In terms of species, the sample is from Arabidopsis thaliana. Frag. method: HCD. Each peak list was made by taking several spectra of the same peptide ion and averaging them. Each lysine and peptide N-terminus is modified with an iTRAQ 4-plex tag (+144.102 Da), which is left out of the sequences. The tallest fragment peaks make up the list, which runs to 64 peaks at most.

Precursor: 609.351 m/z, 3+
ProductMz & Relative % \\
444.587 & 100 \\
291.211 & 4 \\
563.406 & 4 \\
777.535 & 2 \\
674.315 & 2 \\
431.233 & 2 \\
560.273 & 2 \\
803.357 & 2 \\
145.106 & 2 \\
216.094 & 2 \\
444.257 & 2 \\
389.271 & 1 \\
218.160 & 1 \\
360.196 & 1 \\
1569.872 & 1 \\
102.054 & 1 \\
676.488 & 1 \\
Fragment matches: y1 291.211, y2 563.406, y3 676.488, y4 777.535, y4^2 389.271, b2 360.196, b3 431.233, b4 560.273, b5 674.315, b6 803.357, a1 218.160, Imm-E 102.054, tag ion 145.106
Best hit: TNAENEFVTIKK (confidence 99%)
Modified residues: only the fixed ones
Share of listed intensity explained: 20%
Bond coverage: 9 of 11